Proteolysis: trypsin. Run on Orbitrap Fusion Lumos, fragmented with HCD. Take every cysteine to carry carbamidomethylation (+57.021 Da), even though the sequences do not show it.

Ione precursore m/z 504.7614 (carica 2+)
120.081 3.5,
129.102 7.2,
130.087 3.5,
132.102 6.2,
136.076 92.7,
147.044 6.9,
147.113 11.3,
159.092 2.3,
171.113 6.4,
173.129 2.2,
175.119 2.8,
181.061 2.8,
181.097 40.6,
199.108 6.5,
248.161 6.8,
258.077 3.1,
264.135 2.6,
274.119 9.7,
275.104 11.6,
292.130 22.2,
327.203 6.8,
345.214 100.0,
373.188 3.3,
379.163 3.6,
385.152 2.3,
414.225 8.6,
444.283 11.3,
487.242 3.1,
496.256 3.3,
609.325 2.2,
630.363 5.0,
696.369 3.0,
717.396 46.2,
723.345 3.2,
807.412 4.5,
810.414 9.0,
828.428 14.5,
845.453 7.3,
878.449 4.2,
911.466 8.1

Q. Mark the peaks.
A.
y1-H2O 129.102
y1-NH3 130.087
Imm-Y 136.076
y1 147.113
Imm-W 159.092
internal-PT-CO 171.113
internal-PT-H2O 181.097
internal-PT 199.108
y2 248.161
a2 264.135
b2-H2O 274.119
b2-NH3 275.104
b2 292.130
y3-H2O 327.203
y3 345.214
internal-SWV 373.188
b3 379.163
y7-H2O 2+ 414.225
y4 444.283
y5 630.363
y6 717.396
y7-NH3 828.428
y7 845.453

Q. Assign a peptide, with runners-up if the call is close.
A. YQSWVPTK, probability 0.99